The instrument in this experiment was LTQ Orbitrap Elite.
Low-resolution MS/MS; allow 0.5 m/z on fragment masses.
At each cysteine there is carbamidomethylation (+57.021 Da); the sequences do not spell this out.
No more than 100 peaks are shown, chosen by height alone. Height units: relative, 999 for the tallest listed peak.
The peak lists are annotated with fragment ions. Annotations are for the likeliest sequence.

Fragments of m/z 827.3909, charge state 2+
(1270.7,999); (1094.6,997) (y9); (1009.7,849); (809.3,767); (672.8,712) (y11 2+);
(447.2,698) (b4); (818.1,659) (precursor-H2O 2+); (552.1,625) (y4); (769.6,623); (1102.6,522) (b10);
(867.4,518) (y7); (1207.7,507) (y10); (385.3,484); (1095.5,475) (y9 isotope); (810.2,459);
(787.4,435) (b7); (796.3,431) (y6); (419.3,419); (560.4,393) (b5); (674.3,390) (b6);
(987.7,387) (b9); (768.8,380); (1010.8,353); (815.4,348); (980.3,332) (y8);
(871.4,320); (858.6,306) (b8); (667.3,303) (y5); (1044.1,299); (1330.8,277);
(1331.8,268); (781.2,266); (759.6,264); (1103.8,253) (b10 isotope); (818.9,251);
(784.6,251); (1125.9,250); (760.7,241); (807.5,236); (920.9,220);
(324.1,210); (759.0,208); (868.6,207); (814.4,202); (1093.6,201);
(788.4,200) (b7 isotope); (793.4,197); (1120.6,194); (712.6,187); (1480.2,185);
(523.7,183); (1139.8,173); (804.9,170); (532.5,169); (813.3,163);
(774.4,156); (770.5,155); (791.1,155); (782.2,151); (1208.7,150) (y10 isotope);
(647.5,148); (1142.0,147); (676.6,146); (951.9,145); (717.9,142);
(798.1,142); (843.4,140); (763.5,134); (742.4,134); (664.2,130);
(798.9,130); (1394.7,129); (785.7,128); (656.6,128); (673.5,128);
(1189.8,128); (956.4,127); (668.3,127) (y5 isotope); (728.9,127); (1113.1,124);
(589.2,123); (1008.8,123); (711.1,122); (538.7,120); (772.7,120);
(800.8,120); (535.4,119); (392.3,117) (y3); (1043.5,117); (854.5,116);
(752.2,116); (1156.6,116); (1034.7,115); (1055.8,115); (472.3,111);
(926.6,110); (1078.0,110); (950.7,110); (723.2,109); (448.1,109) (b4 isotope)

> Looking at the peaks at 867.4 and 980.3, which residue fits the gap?
The interval measures 112.9 and matches leucine or isoleucine (L/I), residue mass 113.1.

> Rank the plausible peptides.
(-nh3)-QVVHLNLAEDCMNK, very strong

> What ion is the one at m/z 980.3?
For m/z 980.3, the assignment is y8: the last 8 residues (LAEDCMNK), charge 1+.

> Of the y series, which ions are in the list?
y3, y4, y5, y6, y7, y8, y9, y10 and y11.

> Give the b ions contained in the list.
b4, b5, b6, b7, b8, b9 and b10.